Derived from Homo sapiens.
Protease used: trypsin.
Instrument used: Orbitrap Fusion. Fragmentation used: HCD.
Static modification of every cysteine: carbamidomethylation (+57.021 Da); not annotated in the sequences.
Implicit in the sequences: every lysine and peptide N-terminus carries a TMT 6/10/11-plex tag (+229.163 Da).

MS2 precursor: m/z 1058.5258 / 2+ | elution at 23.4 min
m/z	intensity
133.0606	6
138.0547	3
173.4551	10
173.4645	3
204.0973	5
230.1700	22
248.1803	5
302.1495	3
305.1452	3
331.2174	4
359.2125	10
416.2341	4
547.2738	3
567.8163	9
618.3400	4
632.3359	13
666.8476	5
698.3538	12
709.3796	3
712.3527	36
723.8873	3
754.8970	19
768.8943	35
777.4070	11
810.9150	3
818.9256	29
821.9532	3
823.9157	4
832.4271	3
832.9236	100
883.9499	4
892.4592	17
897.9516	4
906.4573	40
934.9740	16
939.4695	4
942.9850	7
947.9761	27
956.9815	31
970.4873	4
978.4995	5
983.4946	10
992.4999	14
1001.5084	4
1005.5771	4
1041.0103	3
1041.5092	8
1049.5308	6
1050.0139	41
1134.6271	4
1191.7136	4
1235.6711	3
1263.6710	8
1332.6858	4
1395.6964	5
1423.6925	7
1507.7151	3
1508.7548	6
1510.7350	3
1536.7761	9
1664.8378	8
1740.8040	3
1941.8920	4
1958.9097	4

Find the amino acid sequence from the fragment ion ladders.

In neutral form, the 2+ precursor at m/z 1058.5258 has a mass of 2115.037 Da.

y series (read from the C-terminus; start 19.018, water plus a proton):
y1 133.0606: +114.0428 = N
y2 204.0973: +71.0367 = A
y3 305.1452: +101.0479 = T
How far from the last y ion to MH+? 1810.90 = residues left unassigned

In the b series, reading runs from the N-terminus and begins at a proton (1.007):
b1 359.2125: +358.2052 = E with the terminal +229.16
b2 416.2341: +57.0216 = G
b3 547.2738: +131.0397 = M
b5 1005.5771: +458.3033 = a gap, perhaps K(+229.16) + T
b6 1134.6271: +129.0500 = E
b7 1263.6710: +129.0439 = E
b8 1423.6925: +160.0215 = C(+57.02)
b9 1536.7761: +113.0836 = L/I
b10 1664.8378: +128.0617 = Q

b 1664.8378 plus y 305.1452 differs from the neutral mass plus two protons by 147.07 = F

Partial sequence: EGM[458.3033 Da]EECLQFTAN. Read L as L or I.

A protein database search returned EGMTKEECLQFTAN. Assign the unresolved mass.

458.3033: TK[+229.1629], 458.306 by calculation
Total: 2115.038 Da calculated, 2115.037 Da from the precursor.

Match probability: 99%
Assigned peaks:
133.0606  y1+
204.0973  y2+
230.1700  tag ion
305.1452  y3+
331.2174  a1+
359.2125  b1+
416.2341  b2+
547.2738  b3+
632.3359  b7++
712.3527  b8++
768.8943  b9++
823.9157  b10-H2O++
832.9236  b10++
897.9516  b11-NH3++
906.4573  b11++
947.9761  b12-H2O++
956.9815  b12++
983.4946  b13-H2O++
992.4999  b13++
1005.5771  b5+
1050.0139  precursor-NH3++
1134.6271  b6+
1235.6711  a7+
1263.6710  b7+
1395.6964  a8+
1423.6925  b8+
1536.7761  b9+
1664.8378  b10+
1740.8040  y13-NH3+